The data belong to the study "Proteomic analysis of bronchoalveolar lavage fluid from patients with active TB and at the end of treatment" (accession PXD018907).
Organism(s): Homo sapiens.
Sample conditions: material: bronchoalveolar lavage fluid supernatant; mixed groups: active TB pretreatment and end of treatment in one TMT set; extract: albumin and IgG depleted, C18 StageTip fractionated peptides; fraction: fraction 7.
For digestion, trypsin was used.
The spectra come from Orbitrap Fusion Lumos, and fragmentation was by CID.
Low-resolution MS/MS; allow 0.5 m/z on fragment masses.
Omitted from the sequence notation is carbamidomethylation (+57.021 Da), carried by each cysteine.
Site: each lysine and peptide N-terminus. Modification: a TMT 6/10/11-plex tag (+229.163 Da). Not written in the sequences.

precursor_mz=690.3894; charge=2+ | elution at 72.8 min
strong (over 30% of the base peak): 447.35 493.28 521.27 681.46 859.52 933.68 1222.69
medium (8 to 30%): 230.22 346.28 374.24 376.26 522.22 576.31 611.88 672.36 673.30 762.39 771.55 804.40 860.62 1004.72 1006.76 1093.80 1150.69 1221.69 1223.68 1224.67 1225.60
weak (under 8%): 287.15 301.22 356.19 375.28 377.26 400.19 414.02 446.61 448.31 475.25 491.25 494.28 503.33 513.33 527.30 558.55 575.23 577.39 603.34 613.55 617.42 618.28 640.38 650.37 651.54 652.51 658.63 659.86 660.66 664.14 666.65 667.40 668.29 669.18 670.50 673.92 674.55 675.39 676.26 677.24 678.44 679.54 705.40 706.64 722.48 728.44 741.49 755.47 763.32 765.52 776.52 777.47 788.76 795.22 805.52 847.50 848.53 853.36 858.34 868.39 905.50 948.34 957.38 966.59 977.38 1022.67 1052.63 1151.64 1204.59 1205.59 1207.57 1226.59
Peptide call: GSFPWQ[Deamidated]AK (0.99)
Modifications: deamidation on Q6
Molecular formula: C60[13C]8H100N12[15N]2O16
Monoisotopic mass: 1378.7651 Da
Intensity explained: 53%
Bond coverage: 7 of 7
Observed mass: 1378.764 Da
Annotation: 376.26 -> y(1), 447.35 -> y(2), 576.31 -> y(3), 762.39 -> y(4), 859.52 -> y(5), 1006.76 -> y(6), 1093.80 -> y(7), 287.15 -> b(1), 374.24 -> b(2), 521.27 -> b(3), 804.40 -> b(5), 933.68 -> b(6), 1004.72 -> b(7), 356.19 -> b(2)-H2O, 503.33 -> b(3)-H2O, 346.28 -> a(2), 493.28 -> a(3), 681.46 -> parent-H2O^2, 375.28 -> b(2) isotope, 377.26 -> y(1) isotope, 448.31 -> y(2) isotope, 522.22 -> b(3) isotope, 577.39 -> y(3) isotope, 763.32 -> y(4) isotope, 805.52 -> b(5) isotope, 860.62 -> y(5) isotope